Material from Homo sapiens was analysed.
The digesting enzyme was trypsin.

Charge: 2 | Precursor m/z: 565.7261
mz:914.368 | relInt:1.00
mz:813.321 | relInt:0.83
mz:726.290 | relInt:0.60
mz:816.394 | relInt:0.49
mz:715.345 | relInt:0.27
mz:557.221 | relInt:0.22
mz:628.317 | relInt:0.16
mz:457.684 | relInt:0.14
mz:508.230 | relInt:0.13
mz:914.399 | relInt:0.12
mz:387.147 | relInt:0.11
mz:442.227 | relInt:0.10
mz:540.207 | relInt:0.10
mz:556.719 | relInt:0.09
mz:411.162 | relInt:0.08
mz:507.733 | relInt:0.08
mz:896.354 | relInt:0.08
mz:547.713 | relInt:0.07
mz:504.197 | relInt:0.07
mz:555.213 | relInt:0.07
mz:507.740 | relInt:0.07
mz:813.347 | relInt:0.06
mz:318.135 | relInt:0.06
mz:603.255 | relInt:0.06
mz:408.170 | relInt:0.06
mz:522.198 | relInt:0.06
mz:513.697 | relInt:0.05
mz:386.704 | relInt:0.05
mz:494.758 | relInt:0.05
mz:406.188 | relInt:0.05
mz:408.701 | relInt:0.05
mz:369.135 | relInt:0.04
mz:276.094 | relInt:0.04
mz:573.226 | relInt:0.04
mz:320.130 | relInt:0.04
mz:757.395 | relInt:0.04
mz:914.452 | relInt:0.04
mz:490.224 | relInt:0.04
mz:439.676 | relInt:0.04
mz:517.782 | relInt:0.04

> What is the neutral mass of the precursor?
It comes to 1129.438 Da, via (m/z − 1.00728) × 2.

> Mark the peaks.
411.162 = y3+, 540.207 = y4+, 726.290 = y5+, 813.321 = y6+, 914.368 = y7+, 457.684 = y7++, 522.198 = y8++, 318.135 = b3+, 442.227 = y4-H3PO4+, 628.317 = y5-H3PO4+, 715.345 = y6-H3PO4+, 816.394 = y7-H3PO4+, 896.354 = y7-H2O+, 408.701 = y7-H3PO4++, 513.697 = y8-NH3++, 387.147 = b4-H2O+, 573.226 = b5-H2O+, 556.719 = precursor-H2O++, 557.221 = precursor-NH3++

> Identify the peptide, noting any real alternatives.
SETSWES[+79.9663]PK
Reliability: 99%
Close rivals: -

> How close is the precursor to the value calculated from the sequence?
The error is +4.2 ppm relative to the theoretical m/z of 565.7237.